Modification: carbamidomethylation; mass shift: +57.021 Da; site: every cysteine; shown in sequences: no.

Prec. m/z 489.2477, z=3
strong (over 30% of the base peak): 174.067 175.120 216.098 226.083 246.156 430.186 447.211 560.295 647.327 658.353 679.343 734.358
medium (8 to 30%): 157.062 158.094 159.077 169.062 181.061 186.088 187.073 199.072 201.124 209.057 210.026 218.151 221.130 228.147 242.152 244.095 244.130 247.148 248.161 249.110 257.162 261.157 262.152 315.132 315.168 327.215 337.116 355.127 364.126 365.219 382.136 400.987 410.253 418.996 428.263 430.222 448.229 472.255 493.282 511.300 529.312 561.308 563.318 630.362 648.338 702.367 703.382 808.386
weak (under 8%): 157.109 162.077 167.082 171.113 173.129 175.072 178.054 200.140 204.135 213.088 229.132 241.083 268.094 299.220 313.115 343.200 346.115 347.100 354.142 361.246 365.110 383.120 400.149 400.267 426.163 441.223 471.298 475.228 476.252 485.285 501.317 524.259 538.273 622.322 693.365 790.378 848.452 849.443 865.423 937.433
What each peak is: 218.151 y2 +AK; 365.219 y3 +F; 493.282 y4 +Q; 622.322 y5 +E; 679.343 y6 +G; 808.386 y7 +E; 937.433 y8 +E; 228.147 b2 +RA; 327.215 b3 +V; 428.263 b4 +T; 529.312 b5 +T; 658.353 b6 +E; 200.140 y2-18; 201.124 y2-17; 476.252 y4-17; 790.378 y7-18; 410.253 b4-18; 511.300 b5-18; 299.220 a3; 400.267 a4; 501.317 a5; 630.362 a6
Match: RAVTTEEGEQFAK, very strong, 99%
PTMs: none
Formula: C62H100N18O23
Calculated mass: 1464.7209 Da
Precursor mass error: +0.3 ppm
Explained intensity: 21%
Precursor neutral mass: 1464.721 Da
Order taken from the database: R1-A2, A12-K13

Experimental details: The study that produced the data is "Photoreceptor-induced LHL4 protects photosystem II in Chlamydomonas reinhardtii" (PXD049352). Organism of origin: Chlamydomonas reinhardtii. Mildly lysed cells crosslinked with DMTMM, thylakoids purified and separated by BN-PAGE; LHL4 bands excised, re-crosslinked, in-gel digested; 180 min LC gradient, Orbitrap Exploris 480, stepped HCD, charge 3-8. Proteins were proteolysed with trypsin. Spectra from Orbitrap Exploris 480.